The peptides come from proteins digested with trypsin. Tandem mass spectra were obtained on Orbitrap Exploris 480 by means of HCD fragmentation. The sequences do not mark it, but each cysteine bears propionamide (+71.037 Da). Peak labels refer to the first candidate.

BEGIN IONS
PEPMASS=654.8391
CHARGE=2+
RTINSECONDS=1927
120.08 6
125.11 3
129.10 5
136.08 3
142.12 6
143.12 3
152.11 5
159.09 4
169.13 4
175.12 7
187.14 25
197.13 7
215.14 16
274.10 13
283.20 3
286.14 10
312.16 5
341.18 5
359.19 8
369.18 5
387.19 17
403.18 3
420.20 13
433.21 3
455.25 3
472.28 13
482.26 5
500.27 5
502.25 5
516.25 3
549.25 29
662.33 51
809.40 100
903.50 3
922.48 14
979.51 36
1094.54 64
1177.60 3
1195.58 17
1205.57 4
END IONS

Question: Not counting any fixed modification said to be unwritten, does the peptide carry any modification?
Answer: No.

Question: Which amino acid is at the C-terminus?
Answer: Arginine (R)

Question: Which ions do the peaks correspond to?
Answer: y_1 (175.12) | y_3 (420.20) | y_4 (549.25) | y_5 (662.33) | y_6 (809.40) | y_7 (922.48) | y_8 (979.51) | y_9 (1094.54) | y_10 (1195.58) | b_2 (215.14) | b_4 (387.19) | b_5 (500.27) | y_3-NH3 (403.18) | b_2-H2O (197.13) | b_3-H2O (312.16) | b_4-H2O (369.18) | b_5-H2O (482.26) | a_2 (187.14) | a_4 (359.19) | a_5 (472.28) | internal-TDG (274.10) | internal-DGL (286.14) | internal-DGLF (433.21) | F immonium (120.08)

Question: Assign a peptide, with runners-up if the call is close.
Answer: LTDGLFLECAR
Conf.: 99%